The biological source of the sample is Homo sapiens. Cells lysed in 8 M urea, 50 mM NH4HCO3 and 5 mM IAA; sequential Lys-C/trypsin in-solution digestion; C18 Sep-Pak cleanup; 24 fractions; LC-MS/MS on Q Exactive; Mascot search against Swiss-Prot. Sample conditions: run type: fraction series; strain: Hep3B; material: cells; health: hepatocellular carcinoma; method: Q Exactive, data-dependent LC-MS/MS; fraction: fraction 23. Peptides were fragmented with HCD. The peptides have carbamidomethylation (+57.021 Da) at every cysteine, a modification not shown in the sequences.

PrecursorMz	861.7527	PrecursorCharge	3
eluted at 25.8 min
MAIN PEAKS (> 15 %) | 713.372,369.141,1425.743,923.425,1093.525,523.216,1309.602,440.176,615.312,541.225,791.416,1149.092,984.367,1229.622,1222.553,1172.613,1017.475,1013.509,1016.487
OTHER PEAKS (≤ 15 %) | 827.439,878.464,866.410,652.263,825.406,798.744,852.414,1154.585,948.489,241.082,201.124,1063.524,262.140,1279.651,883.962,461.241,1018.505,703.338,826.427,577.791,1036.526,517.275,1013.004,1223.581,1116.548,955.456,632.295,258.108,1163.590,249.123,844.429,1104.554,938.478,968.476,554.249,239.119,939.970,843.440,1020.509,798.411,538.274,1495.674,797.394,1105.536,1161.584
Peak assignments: 262.140 (y2 +DK), 554.249 (y4 +YE), 825.406 (y7 +SLA), 938.478 (y8 +L), 538.274 (y9++ +H), 1172.613 (y10 +P), 1229.622 (y11 +G), 615.312 (y11++), 1425.743 (y13 +PV), 713.372 (y13++), 791.416 (y15++ +GV), 883.962 (y17++ +NA), 948.489 (y18++ +E), 1013.004 (y19++ +E), 1063.524 (y20++ +T), 258.108 (b2 +QE), 1154.585 (y10-H2O), 577.791 (y10-H2O++), 939.970 (y18-NH3++), 241.082 (b2-NH3), 369.141 (b3-NH3), 440.176 (b4-NH3), 541.225 (b5-NH3), 201.124 (LS internal), 1013.509 (y19++ isotope)
Assignment: QEQATEENAGVPVGPHLSLAYEDK via the M+1 peak (0.90)
Mods: none
Monoisotopic mass: 2581.2296 Da
Bonds covered: 14 of 23
Taxon: Homo sapiens